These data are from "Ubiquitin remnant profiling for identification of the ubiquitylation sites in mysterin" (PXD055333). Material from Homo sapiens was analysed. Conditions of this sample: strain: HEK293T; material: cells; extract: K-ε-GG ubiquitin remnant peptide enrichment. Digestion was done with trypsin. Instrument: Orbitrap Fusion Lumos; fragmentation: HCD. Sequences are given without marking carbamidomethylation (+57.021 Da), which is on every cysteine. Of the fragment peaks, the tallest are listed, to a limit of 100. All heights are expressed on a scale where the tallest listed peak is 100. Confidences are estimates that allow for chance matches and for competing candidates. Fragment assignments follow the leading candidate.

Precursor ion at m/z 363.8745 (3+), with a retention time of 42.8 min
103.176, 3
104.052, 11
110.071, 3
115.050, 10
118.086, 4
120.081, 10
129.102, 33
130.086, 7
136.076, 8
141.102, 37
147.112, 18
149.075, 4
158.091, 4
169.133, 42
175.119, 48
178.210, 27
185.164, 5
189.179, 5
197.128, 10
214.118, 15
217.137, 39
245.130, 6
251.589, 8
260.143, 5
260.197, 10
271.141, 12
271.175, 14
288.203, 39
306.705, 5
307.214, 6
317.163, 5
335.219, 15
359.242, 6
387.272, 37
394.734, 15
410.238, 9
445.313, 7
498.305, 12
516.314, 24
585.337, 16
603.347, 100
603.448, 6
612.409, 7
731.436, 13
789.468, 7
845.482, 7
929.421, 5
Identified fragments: 175.12 (y1), 288.20 (y2), 387.27 (y3), 516.31 (y4), 603.35 (y5), 845.48 (y6), 245.13 (b2), 158.09 (y1-NH3), 271.18 (y2-NH3), 498.31 (y4-H2O), 585.34 (y5-H2O), 217.14 (a2), 104.05 (imm. M)
Peptide matches: {"IMK(gg)SEVLR": "secure"}
Mods: a diglycine remnant of ubiquitin on K3
Error: +0.4 ppm
Matched intensity: 48%
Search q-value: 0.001
Protein match: 26S proteasome regulatory subunit 6A (PSMC3, P17980)
Observed mass: 1088.602 Da